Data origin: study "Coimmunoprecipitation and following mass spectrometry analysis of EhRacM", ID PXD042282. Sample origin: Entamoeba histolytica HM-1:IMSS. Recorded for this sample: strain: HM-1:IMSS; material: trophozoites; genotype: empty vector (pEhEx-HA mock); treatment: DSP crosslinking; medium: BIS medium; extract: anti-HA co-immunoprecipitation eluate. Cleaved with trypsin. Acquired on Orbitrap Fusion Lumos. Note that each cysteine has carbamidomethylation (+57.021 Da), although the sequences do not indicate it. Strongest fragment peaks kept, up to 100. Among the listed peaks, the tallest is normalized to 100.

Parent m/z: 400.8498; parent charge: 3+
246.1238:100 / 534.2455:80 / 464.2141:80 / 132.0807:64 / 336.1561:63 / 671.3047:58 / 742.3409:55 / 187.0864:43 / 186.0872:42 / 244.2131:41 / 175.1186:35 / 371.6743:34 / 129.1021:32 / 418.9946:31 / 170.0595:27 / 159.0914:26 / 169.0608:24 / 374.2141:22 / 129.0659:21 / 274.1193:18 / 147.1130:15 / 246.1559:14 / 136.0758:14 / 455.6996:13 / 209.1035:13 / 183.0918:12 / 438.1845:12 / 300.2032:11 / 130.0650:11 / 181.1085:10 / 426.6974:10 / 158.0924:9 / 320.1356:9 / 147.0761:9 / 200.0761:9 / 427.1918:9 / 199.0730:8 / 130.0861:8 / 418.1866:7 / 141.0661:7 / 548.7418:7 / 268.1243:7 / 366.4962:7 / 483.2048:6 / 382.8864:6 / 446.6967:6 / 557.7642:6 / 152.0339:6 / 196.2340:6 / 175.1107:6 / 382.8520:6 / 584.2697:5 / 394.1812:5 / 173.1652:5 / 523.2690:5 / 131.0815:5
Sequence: SWGQAHCQAR [99%]
Theoretical neutral mass: 1199.5254 Da
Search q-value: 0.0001
Taxon: Entamoeba histolytica
Observed mass: 1199.528 Da
Order not fixed by the main ion series: S1-W2, G3-Q4
Ions assigned:
- y1-NH3+, 158.0924
- immonium W, 159.0914
- y1+, 175.1186
- internal AH-CO, 181.1085
- internal GQ, 186.0872
- internal AH, 209.1035
- a2+, 246.1238
- y2+, 246.1559
- b2+, 274.1193
- y5++, 336.1561
- y6++, 371.6743
- y3+, 374.2141
- internal GQAH, 394.1812
- y7-NH3++, 427.1918
- y8-NH3++, 455.6996
- y8++, 464.2141
- y4+, 534.2455
- y9-NH3++, 548.7418
- y5+, 671.3047
- y6+, 742.3409